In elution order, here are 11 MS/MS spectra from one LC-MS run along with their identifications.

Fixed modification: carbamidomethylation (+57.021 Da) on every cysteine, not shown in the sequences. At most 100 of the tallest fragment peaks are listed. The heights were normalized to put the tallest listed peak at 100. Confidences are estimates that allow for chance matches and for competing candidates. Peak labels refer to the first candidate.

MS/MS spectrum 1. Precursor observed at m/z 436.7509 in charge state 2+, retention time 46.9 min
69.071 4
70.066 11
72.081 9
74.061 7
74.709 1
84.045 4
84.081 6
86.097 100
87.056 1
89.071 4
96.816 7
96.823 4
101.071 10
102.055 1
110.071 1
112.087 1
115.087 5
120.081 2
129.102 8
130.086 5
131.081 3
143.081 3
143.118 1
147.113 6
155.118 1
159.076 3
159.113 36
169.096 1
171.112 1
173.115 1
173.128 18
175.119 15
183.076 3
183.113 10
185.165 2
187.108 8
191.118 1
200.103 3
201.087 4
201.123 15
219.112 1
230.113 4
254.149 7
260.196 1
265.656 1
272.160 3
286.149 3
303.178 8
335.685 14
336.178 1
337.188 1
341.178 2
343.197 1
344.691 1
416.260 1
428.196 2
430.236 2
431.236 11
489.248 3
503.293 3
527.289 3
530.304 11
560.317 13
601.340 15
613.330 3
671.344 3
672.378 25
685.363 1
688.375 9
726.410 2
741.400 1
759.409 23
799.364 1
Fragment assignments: 175.12 is y1; 303.18 is y2; 431.24 is y3; 530.30 is y4; 265.66 is y4²⁺; 601.34 is y5; 672.38 is y6; 759.41 is y7; 201.12 is b2; 272.16 is b3; 343.20 is b4; 286.15 is y2-NH3; 741.40 is y7-H2O; 183.11 is b2-H2O; 254.15 is b3-H2O; 173.13 is a2; 115.09 is int AA-CO; 131.08 is int SA-CO; 143.08 is int AA; 143.12 is int AV-CO; 159.08 is int SA; 171.11 is int AV; 230.11 is int SAA; 72.08 is immonium V; 84.05 is immonium Q-NH3; 86.10 is immonium L/I; 101.07 is immonium Q; 112.09 is immonium R-NH3
First choice: ISAAVQQR 99%
Mods: none | Error: -0.4 ppm | Intensity explained: 61% | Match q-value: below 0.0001

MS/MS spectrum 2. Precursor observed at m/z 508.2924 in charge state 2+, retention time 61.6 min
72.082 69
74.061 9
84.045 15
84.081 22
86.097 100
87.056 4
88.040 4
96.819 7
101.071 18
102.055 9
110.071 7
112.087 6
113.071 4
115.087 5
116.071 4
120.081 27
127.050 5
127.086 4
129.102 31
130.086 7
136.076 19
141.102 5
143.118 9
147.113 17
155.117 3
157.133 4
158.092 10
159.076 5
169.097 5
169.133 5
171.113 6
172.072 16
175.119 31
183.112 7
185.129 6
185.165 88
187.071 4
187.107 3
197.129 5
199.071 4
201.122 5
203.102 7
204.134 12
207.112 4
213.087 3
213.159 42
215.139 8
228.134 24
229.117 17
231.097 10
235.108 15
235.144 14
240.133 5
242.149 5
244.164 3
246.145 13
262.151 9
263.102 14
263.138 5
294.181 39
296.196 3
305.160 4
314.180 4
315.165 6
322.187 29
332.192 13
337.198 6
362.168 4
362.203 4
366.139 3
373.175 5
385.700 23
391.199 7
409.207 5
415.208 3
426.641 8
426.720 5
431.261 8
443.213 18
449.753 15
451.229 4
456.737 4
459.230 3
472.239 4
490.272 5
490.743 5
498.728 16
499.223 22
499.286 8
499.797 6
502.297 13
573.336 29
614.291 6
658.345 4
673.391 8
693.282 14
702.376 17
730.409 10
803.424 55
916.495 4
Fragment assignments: 147.11 is y1; 204.13 is y2; 332.19 is y3; 702.38 is y7; 215.14 is b2; 129.10 is y1-H2O; 130.09 is y1-NH3; 187.11 is y2-NH3; 314.18 is y3-H2O; 315.17 is y3-NH3; 197.13 is b2-H2O; 296.20 is b3-H2O; 74.06 is a1; 499.29 is p-H2O²⁺; 242.15 is int GLA; 72.08 is immonium V; 84.05 is immonium E-H2O; 84.08 is immonium K-NH3; 86.10 is immonium L/I; 101.07 is immonium Q; 102.06 is immonium E
First choice: TLVGLAEQGK 98%
Mods: none | Error: -0.7 ppm | Intensity explained: 30% | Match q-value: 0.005

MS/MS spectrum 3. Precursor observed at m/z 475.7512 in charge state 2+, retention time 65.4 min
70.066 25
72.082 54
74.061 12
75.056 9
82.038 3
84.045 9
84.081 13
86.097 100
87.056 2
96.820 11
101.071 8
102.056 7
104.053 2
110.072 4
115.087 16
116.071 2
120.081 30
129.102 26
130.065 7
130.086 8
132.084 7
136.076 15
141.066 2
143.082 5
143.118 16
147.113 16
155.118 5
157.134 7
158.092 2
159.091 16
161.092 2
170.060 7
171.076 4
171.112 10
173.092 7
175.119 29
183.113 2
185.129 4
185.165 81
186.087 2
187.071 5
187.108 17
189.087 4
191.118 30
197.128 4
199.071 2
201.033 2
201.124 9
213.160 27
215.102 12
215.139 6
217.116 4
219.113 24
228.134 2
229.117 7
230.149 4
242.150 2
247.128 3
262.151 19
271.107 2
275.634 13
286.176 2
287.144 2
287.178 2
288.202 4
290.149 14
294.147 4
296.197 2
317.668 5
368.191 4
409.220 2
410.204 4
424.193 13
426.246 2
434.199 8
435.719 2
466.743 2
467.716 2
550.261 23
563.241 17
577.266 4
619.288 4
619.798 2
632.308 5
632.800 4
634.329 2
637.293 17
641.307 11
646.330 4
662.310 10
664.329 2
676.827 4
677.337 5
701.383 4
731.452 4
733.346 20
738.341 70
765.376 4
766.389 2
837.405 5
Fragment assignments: 175.12 is y1; 290.15 is y2; 550.26 is y4; 275.63 is y4²⁺; 637.29 is y5; 738.34 is y6; 837.41 is y7; 213.16 is b2; 158.09 is y1-NH3; 619.29 is y5-H2O; 410.20 is y7-H2O²⁺; 296.20 is b3-H2O; 185.17 is a2; 466.74 is p-H2O²⁺; 161.09 is int TS-CO; 171.08 is int TS-H2O; 183.11 is int VT-H2O; 189.09 is int TS; 201.12 is int VT; 70.07 is immonium P; 72.08 is immonium V; 74.06 is immonium T; 86.10 is immonium L/I; 136.08 is immonium Y
First choice: LVTSPYDR 99%
Mods: none | Error: +1.0 ppm | Intensity explained: 48% | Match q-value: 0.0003

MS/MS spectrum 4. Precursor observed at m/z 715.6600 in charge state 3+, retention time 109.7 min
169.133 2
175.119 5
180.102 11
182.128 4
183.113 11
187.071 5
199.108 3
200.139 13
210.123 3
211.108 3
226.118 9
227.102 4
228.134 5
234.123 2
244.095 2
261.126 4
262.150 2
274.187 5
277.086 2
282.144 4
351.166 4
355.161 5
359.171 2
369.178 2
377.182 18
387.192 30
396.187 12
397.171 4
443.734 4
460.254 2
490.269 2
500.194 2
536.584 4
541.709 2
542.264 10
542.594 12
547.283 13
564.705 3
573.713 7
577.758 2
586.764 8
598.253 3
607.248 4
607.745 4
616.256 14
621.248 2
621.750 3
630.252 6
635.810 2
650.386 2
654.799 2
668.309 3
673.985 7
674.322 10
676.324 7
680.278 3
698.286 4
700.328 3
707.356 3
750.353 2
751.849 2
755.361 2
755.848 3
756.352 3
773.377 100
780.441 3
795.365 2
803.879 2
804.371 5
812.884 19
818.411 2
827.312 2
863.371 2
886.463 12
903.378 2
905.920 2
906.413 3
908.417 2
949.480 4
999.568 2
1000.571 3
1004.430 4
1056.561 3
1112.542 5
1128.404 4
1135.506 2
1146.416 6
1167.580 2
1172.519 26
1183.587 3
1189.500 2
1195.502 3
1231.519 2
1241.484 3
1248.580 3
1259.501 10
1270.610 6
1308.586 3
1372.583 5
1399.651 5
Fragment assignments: 175.12 is y1; 274.19 is y2; 460.25 is y4; 547.28 is y5; 676.32 is y6; 773.38 is y7; 387.19 is y7²⁺; 886.46 is y8; 443.73 is y8²⁺; 1056.56 is y10; 277.09 is b2; 698.29 is b6; 1146.42 is b10; 573.71 is b10²⁺; 1259.50 is b11; 630.25 is b11²⁺; 1372.58 is b12; 755.36 is y7-H2O; 756.35 is y7-NH3; 680.28 is b6-H2O; 827.31 is b7-H2O; 1128.40 is b10-H2O; 564.71 is b10-H2O²⁺; 1195.50 is b11-CH4SO; 1241.48 is b11-H2O; 621.25 is b11-H2O²⁺; 1308.59 is b12-CH4SO; 187.07 is int GE; 199.11 is int PE-CO; 227.10 is int PE; 500.19 is int PESGE; 621.75 is b11-H2O²⁺ isotope
First choice: EM[Oxidation]HQGVM[Oxidation]EDGLLPESGEVR 99%
Mods: oxidation on M2 and oxidation on M7 | Error: +3.1 ppm | Intensity explained: 44% | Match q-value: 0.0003

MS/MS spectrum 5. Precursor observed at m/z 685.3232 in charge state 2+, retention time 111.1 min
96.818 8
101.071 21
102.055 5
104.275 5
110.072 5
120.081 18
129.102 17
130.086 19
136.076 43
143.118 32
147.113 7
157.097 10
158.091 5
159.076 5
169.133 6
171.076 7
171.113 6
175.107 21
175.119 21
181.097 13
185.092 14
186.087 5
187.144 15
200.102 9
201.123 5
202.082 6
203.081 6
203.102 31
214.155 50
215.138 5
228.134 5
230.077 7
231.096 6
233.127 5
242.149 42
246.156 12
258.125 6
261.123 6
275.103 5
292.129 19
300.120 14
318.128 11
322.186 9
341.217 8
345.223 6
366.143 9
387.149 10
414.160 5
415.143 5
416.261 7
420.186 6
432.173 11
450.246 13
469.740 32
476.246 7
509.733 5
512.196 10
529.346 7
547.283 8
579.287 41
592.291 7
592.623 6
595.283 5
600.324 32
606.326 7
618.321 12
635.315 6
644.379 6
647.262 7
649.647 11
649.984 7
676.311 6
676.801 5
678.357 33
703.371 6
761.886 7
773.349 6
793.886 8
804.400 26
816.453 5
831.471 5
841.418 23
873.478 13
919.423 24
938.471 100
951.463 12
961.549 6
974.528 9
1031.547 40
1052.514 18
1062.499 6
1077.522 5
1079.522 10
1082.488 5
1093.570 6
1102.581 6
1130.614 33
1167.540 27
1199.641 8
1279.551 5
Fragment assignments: 175.12 is y1; 322.19 is y2; 450.25 is y3; 579.29 is y4; 678.36 is y5; 841.42 is y6; 938.47 is y7; 469.74 is y7²⁺; 1052.51 is y8; 1167.54 is y9; 203.10 is b2; 318.13 is b3; 432.17 is b4; 158.09 is y1-NH3; 185.09 is b2-H2O; 300.12 is b3-H2O; 414.16 is b4-H2O; 415.14 is b4-NH3; 512.20 is b5-NH3; 773.35 is b7-H2O; 175.11 is a2; 676.31 is p-H2O²⁺; 101.07 is immonium Q; 102.06 is immonium E; 120.08 is immonium F; 136.08 is immonium Y
First choice: TTDNPYVEQFR 99%
Mods: none | Error: +0.6 ppm | Intensity explained: 41% | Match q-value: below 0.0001
Likely interfering peptide: YQQFWAAGNASK, 2+, precursor 685.83. Ions: 147.11 is y1; 292.13 is b2; 420.19 is b3; 476.25 is y5; 547.28 is y6; 618.32 is y7; 804.40 is y8; 951.46 is y9; 1079.52 is y10

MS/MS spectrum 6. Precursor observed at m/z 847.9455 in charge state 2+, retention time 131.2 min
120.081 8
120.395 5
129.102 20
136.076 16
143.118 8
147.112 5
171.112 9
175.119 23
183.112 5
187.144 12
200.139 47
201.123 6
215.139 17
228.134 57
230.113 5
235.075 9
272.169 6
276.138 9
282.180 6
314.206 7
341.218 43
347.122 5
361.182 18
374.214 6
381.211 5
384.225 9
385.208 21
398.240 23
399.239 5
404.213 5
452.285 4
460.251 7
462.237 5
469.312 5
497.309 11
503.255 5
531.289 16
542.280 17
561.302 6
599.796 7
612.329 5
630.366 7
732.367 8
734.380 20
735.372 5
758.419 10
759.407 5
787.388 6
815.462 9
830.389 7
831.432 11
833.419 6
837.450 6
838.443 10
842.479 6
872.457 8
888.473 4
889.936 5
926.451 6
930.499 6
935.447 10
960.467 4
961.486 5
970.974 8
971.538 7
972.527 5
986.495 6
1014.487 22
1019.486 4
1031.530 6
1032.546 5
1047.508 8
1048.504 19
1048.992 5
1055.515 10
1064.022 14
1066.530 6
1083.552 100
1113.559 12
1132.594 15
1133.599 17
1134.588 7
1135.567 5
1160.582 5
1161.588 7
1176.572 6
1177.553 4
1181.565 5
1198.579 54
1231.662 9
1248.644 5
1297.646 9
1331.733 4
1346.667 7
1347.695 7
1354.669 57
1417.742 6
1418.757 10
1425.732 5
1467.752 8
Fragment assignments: 175.12 is y1; 361.18 is y3; 460.25 is y4; 531.29 is y5; 758.42 is y8; 872.46 is y9; 986.50 is y10; 1083.55 is y11; 542.28 is y11²⁺; 1198.58 is y12; 599.80 is y12²⁺; 1297.65 is y13; 1354.67 is y14; 1467.75 is y15; 734.38 is y15²⁺; 228.13 is b2; 341.22 is b3; 398.24 is b4; 497.31 is b5; 612.33 is b6; 1066.53 is y11-NH3; 381.21 is b4-NH3; 1048.50 is b11-NH3; 200.14 is a2; 469.31 is a5; 143.12 is int IG-CO; 171.11 is int IG; 385.21 is int IGVD
First choice: NLIGVDPNNGAVAVADR 99%
Mods: none | Error: +1.0 ppm | Intensity explained: 53% | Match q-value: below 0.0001
Likely interfering peptide: M[Oxidation]KSVVTTVVTAADAAGR, 2+, precursor 846.95. Ions: 276.14 is b2; 374.21 is y4; 462.24 is b4; 561.30 is b5; 732.37 is y8; 831.43 is y9; 930.50 is y10; 1132.59 is y12; 1231.66 is y13

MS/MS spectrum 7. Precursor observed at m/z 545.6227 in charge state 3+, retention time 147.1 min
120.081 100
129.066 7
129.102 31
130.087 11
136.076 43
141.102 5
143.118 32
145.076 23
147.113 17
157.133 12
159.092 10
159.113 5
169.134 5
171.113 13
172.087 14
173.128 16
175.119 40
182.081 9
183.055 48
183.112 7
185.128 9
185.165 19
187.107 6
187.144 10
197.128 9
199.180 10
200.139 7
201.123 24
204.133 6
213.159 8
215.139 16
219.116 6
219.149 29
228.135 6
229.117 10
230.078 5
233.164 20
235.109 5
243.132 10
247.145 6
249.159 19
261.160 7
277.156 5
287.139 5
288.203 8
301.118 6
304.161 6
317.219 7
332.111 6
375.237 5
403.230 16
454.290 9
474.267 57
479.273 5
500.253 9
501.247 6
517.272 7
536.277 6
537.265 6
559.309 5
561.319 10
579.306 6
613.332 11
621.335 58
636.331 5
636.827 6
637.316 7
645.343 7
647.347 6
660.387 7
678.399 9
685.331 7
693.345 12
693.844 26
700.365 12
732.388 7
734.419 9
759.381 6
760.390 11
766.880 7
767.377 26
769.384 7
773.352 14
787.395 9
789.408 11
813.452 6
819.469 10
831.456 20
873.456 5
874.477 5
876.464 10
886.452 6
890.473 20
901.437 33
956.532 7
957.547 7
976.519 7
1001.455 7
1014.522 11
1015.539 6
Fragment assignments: 175.12 is y1; 304.16 is y2; 403.23 is y3; 474.27 is y4; 621.34 is y5; 734.42 is y6; 613.33 is b5; 700.37 is b6; 787.40 is b7; 901.44 is b8; 1014.52 is b9; 287.14 is y2-NH3; 559.31 is y10-H2O²⁺; 769.38 is b7-H2O; 120.08 is immonium F
First choice: LRDDLSSNLFAVER 99%
Mods: none | Error: +2.4 ppm | Intensity explained: 28% | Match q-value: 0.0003

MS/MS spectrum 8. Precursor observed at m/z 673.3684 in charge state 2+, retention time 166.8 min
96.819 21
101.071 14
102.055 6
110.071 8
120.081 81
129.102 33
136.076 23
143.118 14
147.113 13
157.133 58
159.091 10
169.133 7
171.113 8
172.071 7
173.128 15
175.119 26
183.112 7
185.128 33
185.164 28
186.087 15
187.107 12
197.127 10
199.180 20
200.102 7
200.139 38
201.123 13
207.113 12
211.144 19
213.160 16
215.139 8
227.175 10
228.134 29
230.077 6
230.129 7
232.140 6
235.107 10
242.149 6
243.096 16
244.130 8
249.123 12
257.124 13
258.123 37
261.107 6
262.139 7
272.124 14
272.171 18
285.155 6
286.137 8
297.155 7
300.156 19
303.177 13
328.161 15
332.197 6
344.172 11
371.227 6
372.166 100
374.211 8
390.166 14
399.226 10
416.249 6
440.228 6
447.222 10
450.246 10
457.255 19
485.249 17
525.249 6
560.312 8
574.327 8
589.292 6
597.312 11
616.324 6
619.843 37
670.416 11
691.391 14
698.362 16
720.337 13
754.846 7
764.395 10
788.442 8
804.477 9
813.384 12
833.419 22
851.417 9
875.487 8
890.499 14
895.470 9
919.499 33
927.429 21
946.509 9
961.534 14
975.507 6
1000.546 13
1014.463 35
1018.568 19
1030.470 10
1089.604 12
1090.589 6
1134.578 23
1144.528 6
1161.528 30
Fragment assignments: 175.12 is y1; 232.14 is y2; 303.18 is y3; 374.21 is y4; 691.39 is y7; 804.48 is y8; 919.50 is y9; 1018.57 is y10; 1089.60 is y11; 186.09 is b3; 257.12 is b4; 328.16 is b5; 120.08 is immonium F
First choice: GGAAAVDLAFVAAGR 90%
Mods: none | Error: +5.4 ppm | Intensity explained: 17% | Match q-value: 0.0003

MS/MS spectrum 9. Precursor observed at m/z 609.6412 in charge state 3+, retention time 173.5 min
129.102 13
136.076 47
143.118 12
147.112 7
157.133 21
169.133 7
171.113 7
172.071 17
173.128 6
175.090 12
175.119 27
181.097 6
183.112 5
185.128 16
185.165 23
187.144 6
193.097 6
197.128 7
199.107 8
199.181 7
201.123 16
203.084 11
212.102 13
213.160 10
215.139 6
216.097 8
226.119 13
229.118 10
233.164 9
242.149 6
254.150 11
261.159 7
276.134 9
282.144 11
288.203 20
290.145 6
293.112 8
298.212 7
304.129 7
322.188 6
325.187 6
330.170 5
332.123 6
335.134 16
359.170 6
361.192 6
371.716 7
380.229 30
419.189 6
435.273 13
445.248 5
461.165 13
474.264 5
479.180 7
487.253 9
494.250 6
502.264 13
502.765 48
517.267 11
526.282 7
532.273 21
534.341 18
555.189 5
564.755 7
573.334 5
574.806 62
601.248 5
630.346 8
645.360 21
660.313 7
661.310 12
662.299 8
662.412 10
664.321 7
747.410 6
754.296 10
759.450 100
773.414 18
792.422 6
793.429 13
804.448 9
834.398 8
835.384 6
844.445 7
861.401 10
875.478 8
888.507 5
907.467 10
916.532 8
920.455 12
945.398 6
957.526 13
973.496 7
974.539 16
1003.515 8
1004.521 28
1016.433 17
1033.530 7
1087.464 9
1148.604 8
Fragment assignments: 175.12 is y1; 322.19 is y2; 435.27 is y3; 534.34 is y4; 759.45 is y6; 380.23 is y6²⁺; 974.54 is y8; 479.18 is b4; 754.30 is b6; 645.36 is y5-NH3; 371.72 is y6-NH3²⁺; 957.53 is y8-NH3; 332.12 is b3-H2O; 461.17 is b4-H2O; 325.19 is int PQV; 136.08 is immonium Y
First choice: EGYEFQVSQPQVIFR 99%
Mods: none | Error: +1.0 ppm | Intensity explained: 27% | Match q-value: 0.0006

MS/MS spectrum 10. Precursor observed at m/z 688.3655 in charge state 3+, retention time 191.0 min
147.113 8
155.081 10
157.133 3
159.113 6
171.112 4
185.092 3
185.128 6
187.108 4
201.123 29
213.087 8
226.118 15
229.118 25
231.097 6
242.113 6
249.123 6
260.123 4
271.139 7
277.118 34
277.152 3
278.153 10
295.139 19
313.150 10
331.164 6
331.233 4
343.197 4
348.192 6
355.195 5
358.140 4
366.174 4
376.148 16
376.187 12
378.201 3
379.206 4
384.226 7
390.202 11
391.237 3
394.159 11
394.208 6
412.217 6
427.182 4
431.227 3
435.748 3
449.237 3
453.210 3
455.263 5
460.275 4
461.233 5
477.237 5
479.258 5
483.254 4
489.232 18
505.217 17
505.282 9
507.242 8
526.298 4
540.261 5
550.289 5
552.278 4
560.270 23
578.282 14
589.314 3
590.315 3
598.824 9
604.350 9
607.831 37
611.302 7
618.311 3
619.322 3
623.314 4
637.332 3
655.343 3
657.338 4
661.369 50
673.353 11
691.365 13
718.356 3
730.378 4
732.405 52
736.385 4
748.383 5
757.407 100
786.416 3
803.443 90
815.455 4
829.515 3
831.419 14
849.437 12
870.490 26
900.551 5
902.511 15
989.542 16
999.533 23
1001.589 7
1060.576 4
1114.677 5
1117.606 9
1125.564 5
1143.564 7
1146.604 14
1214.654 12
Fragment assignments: 147.11 is y1; 278.15 is y2; 391.24 is y3; 505.28 is y4; 604.35 is y5; 661.37 is y6; 732.41 is y7; 803.44 is y8; 902.51 is y9; 989.54 is y10; 1060.58 is y11; 1117.61 is y12; 1214.65 is y13; 607.83 is y13²⁺; 231.10 is b2; 394.16 is b3; 507.24 is b4; 578.28 is b5; 691.37 is b6; 748.38 is b7; 849.44 is b8; 786.42 is y8-NH3; 598.82 is y13-H2O²⁺; 213.09 is b2-H2O; 376.15 is b3-H2O; 489.23 is b4-H2O; 560.27 is b5-H2O; 673.35 is b6-H2O; 730.38 is b7-H2O; 831.42 is b8-H2O; 1143.56 is b12-H2O; 550.29 is a5; 155.08 is int PG; 157.13 is int LA-CO; 159.11 is int SV-CO; 171.11 is int LG; 185.13 is int LA; 187.11 is int SV; 226.12 is int PGA; 271.14 is int GVN; 277.15 is int YL; 313.15 is int GTPG; 343.20 is int ALGT; 348.19 is int YLA; 378.20 is int TYL; 384.23 is int GVNL; 412.22 is int PGASV; 449.24 is int TYLA; 483.25 is int PGASVA
First choice: ETYLALGTPGASVAAGVNLMK 99%
Mods: none | Error: -1.1 ppm | Intensity explained: 56% | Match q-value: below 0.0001

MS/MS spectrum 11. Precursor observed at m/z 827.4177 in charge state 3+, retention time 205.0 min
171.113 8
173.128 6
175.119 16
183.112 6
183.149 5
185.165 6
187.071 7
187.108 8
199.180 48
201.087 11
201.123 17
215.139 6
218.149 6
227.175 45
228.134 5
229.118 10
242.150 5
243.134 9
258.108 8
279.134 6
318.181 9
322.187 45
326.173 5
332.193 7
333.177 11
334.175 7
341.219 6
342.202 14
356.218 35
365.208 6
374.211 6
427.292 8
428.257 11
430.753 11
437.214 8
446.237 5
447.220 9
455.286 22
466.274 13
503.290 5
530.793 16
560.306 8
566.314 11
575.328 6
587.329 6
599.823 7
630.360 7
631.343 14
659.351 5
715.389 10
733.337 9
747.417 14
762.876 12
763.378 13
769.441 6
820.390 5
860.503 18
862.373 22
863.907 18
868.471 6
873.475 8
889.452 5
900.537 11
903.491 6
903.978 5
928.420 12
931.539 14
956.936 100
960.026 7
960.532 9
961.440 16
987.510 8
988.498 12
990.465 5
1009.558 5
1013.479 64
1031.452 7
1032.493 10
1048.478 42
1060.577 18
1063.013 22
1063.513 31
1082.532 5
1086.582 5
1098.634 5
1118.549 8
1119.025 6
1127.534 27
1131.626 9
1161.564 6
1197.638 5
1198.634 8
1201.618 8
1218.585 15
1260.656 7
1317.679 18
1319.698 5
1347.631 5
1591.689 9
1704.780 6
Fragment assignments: 175.12 is y1; 322.19 is y2; 437.21 is y3; 762.88 is y12²⁺; 820.39 is y13²⁺; 863.91 is y14²⁺; 928.42 is y15²⁺; 956.94 is y16²⁺; 1013.48 is y17²⁺; 1063.01 is y18²⁺; 1127.53 is y19²⁺; 227.18 is b2; 356.22 is b3; 455.29 is b4; 1197.64 is b11; 990.47 is y8-NH3; 1119.03 is y19-NH3²⁺; 199.18 is a2; 427.29 is a4; 342.20 is int LEV; 763.38 is y12²⁺ isotope; 1063.51 is y18²⁺ isotope
First choice: LLEVLGESDIQEFRLEGDDFR 99%
Mods: none | Error: +3.3 ppm | Intensity explained: 44% | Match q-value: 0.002
Likely interfering peptide: RSFALTALAEAEGISVEDDAVDAK, 3+, precursor 826.75. Ions: 218.15 is y2; 333.18 is y3; 575.33 is b5; 733.34 is y7; 747.42 is b7; 860.50 is b8; 862.37 is y8; 931.54 is b9; 1048.48 is y10; 1060.58 is b10; 1161.56 is y11; 1218.59 is y12; 1260.66 is b12; 1317.68 is b13; 1347.63 is y13

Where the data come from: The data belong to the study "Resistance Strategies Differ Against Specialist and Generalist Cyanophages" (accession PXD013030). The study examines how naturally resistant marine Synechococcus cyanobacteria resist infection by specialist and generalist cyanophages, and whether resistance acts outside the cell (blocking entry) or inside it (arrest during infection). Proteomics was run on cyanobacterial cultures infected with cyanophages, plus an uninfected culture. Sample details: organism: Synechococcus; treatment: cyanophage infection. Protein digestion was performed with trypsin. Instrument: Q Exactive; fragmentation: HCD.